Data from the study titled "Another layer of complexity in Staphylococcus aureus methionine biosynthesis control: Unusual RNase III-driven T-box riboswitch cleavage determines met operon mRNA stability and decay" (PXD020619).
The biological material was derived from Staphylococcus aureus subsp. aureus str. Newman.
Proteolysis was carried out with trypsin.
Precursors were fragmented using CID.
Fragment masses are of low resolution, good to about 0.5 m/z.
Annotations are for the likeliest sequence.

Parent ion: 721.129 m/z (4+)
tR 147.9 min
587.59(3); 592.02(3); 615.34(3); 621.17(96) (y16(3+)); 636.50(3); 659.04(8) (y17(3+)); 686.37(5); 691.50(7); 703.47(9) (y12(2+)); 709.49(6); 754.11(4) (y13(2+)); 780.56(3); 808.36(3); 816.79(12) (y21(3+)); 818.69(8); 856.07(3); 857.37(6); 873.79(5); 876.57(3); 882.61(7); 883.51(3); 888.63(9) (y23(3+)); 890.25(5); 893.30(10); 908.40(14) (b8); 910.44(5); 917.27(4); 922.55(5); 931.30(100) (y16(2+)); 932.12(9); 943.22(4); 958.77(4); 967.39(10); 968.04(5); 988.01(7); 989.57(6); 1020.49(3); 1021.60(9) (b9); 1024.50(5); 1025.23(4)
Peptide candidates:
- AFDTTGEWLPQETLDTIKEYLIAVK (prob. 0.90)
Modified residues: none | Calculated monoisotopic mass: 2880.4797 Da | Cleavages seen: 6 of 24 | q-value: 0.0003 | Measured neutral mass: 2880.487 Da | Stretches of unproven order: A1-F2, D3-T4, T5-W8, P10-E12, L14-K25